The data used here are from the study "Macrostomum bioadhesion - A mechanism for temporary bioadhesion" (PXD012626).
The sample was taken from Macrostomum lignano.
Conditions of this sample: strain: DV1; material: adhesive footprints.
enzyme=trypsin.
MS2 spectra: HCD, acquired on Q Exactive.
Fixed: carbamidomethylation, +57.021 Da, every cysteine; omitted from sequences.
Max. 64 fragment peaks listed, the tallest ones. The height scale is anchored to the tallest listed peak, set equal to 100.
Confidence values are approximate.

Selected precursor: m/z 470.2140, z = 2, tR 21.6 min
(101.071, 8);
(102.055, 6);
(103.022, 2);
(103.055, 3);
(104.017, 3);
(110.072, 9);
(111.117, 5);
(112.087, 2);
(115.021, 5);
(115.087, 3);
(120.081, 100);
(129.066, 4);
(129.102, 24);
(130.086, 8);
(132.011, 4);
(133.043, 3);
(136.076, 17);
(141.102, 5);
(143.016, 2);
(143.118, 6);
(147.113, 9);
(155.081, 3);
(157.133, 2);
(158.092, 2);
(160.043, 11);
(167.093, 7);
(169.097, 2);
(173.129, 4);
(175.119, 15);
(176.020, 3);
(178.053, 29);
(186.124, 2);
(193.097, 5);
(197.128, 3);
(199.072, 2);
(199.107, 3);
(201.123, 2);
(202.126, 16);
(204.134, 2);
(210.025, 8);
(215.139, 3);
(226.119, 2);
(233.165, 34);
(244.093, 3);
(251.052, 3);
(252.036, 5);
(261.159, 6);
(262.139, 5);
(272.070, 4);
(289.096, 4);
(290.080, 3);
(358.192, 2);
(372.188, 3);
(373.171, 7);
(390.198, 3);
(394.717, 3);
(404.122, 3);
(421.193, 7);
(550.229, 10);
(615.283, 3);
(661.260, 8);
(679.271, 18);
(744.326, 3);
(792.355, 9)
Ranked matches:
1. FLECQDK 99%
Mods: only the fixed ones
Elemental formula: C40H62N10O14S
Calculated monoisotopic mass: 938.4168 Da
Precursor error: -3.5 ppm
Backbone bonds with an ion: 6 of 6
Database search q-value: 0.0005
Measured neutral mass: 938.413 Da
Annotated peaks: 147.113 (y1), 262.139 (y2), 679.271 (y5), 792.355 (y6), 261.159 (b2), 390.198 (b3), 550.229 (b4), 129.102 (y1-H2O), 130.086 (y1-NH3), 373.171 (y3-NH3), 372.188 (b3-H2O), 661.260 (b5-NH3), 233.165 (a2), 244.093 (internal-QD), 272.070 (internal-EC-H2O), 289.096 (internal-CQ), 290.080 (internal-EC), 404.122 (internal-CQD), 101.071 (Q immonium), 102.055 (E immonium), 120.081 (F immonium), 133.043 (C(cam) immonium)